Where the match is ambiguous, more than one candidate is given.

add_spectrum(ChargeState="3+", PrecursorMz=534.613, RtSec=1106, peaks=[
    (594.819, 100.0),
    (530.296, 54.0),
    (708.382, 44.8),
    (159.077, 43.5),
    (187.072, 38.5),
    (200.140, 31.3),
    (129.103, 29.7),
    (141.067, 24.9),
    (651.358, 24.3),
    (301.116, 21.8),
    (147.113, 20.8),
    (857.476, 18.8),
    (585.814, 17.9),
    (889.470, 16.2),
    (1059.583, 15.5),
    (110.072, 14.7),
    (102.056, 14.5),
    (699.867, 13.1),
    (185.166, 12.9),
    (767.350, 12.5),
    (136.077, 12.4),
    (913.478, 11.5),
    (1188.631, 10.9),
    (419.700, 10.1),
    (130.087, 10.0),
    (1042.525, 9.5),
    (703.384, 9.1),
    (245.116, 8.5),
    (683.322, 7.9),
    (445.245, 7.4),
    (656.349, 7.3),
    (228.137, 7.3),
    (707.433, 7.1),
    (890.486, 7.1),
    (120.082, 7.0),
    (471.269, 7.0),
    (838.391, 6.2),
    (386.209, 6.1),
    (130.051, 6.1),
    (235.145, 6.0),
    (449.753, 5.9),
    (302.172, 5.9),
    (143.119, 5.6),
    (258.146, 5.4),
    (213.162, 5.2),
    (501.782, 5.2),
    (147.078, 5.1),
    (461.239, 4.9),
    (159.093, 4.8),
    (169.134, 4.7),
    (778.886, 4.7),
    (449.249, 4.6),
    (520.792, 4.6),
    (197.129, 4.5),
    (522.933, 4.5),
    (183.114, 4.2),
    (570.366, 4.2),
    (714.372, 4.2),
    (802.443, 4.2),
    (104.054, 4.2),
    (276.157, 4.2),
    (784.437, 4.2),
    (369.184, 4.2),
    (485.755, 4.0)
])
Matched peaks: 102.06: immonium E | 129.10: y1-H2O | 130.09: y1-NH3 | 147.11: y1 | 159.08: a2 | 187.07: b2 | 200.14: internal NI-CO | 228.14: internal NI | 258.15: y2-H2O | 276.16: y2 | 301.12: b3 | 445.25: y8++ | 501.78: y9++ | 530.30: y10++ | 585.81: y11-H2O++ | 594.82: y11++ | 651.36: y12++ | 699.87: y13-NH3++ | 703.38: y6 | 708.38: y13++ | 784.44: y7-H2O | 802.44: y7 | 889.47: y8 | 1059.58: y10 | 1188.63: y11
Ranked matches:
#1 GENIEGLSVREAAEK (very strong)
Mods: none; Theoretical neutral mass: 1600.8057 Da; Share of listed intensity explained: 65%; Backbone bonds with an ion: 10 of 14; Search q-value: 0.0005; Protein: Iron-containing alcohol dehydrogenase (GFC01_00315, A0A6N7IMC2); Observed mass: 1600.817 Da; Peptide ends: one end was not made by the enzyme; Order not shown by the fragments: G1-E2, R10-A13

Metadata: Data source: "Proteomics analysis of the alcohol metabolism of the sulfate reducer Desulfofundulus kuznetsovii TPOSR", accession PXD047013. The sample was obtained from Desulfofundulus sp. TPOSR. The sample: strain: TPOSR (DSM 110707); genome: GCF_011393055.1; material: cells; treatment: methanol (20 mM) as electron donor; time: mid-exponential phase. For digestion, trypsin was used. Mass spectrometer: Orbitrap Exploris 480. Fragmentation method: HCD.